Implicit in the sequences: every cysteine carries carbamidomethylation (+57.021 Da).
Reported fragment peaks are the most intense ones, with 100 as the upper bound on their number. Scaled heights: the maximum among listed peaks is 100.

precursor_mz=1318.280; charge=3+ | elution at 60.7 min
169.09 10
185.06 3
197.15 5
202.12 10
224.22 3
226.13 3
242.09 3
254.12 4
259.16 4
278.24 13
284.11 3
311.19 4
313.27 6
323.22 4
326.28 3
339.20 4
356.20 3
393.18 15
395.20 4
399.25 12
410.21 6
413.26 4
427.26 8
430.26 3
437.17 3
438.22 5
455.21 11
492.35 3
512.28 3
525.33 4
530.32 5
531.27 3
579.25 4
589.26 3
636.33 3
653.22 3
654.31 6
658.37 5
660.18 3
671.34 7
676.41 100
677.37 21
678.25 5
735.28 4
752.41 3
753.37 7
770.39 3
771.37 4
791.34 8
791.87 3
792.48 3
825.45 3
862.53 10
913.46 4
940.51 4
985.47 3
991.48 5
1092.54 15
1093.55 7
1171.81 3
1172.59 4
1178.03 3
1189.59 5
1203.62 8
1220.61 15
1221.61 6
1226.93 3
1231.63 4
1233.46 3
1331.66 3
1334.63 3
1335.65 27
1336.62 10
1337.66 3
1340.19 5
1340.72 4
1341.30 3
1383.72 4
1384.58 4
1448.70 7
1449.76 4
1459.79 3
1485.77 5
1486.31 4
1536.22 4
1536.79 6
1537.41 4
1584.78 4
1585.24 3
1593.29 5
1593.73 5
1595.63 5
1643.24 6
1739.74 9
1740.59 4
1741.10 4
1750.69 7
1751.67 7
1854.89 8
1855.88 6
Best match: NSGPVSEVNTGFSPEVKEELNGSFLNQTEADPSVDMK
Probability correct: 0.99
Monoisotopic mass: 3951.8320 Da | Bond coverage: 19 of 36 | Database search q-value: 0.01 | From protein: Serine/arginine repetitive matrix protein 2 (Srrm2, Q8BTI8) | Residues: 1293-1329 | Neutral mass: 3951.818 Da
Identified fragments: [(676.41, "y6"), (677.37, "y6 13C"), (1092.54, "y10"), (1220.61, "y11"), (393.18, "y3"), (278.24, "y2"), (455.21, "b5"), (202.12, "b2"), (862.53, "y8"), (427.26, "a5"), (791.34, "y7"), (753.37, "b8-17"), (1093.55, "y10 13C"), (671.34, "b7"), (1221.61, "y11 13C"), (654.31, "b7-17"), (438.22, "b5-17"), (991.48, "y9"), (1189.59, "b12"), (197.15, "y3^2"), (658.37, "y6-18"), (579.25, "y5"), (1584.78, "b16-17"), (1172.59, "b12-17"), (259.16, "b3"), (1334.63, "y12"), (985.47, "b10"), (242.09, "b3-17"), (752.41, "b8-18"), (356.20, "b4"), (770.39, "b8"), (492.35, "y4"), (185.06, "b2-17")]

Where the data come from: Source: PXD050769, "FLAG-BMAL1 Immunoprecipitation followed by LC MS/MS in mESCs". Sampled organism(s): Mus musculus. Enzymatic digestion was performed using trypsin. Mass spectrometer LTQ Orbitrap, fragmentation HCD. Low-resolution MS/MS; allow 0.5 m/z on fragment masses.